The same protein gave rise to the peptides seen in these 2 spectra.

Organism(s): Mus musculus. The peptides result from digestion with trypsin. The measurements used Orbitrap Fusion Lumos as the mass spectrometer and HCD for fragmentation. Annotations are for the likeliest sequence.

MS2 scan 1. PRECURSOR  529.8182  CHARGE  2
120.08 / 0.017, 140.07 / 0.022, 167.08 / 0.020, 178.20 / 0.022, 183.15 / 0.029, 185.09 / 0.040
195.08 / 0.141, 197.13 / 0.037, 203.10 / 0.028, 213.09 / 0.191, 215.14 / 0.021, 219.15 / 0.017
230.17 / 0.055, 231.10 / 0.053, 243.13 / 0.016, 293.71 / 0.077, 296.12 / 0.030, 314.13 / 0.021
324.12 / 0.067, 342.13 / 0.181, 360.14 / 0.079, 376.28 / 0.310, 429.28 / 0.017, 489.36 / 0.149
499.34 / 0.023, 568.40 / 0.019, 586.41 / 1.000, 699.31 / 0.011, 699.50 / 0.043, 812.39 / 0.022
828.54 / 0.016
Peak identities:
y1 +K(tmt): 376.28
y2 +L: 489.36
y3 +P: 586.41
y4 +I: 699.50
y5 +E: 828.54
b2 +ET: 231.10
b3 +E: 360.14
y3-H2O: 568.40
b2-H2O: 213.09
b3-H2O: 342.13
a2: 203.10
internal-EI-CO: 215.14
internal-EI: 243.13
intact tag: 230.17
Hits:
1. ETEIPLK(tmt) (confident, 99%)

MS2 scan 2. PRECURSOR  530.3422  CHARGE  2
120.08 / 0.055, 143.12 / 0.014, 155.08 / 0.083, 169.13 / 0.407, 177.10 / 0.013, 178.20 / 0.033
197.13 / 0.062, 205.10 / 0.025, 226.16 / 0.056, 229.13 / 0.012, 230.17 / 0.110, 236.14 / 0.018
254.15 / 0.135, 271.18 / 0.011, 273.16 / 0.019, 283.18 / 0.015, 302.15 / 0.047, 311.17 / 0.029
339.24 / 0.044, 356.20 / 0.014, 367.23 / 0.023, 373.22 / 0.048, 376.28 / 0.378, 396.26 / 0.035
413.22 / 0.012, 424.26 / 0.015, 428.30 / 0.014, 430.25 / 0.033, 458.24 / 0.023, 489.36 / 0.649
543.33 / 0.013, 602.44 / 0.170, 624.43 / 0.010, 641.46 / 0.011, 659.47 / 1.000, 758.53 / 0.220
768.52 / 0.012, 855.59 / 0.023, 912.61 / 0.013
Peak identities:
y1 +K(tmt): 376.28
y2 +L: 489.36
y3 +I: 602.44
y4 +G: 659.47
y5 +V: 758.53
y6 +P: 855.59
y6++: 428.30
y7 +G: 912.61
b2 +FG: 205.10
b3 +P: 302.15
b5 +VG: 458.24
y4-H2O: 641.46
a2: 177.10
a5: 430.25
internal-GP: 155.08
internal-PV-CO: 169.13
internal-PV: 197.13
internal-GPV: 254.15
internal-GPVG: 311.17
internal-PVGI: 367.23
immonium F: 120.08
intact tag: 230.17
Hits:
1. FGPVGILK(tmt) (confident, 99%)

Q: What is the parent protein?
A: Cytochrome P450 3A13 (Cyp3a13, Q64464).

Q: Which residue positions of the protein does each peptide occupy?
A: FGPVGILK (108-115), ETEIPLK (470-476).

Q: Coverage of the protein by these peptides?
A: 3% of the sequence (15 out of 503 residues).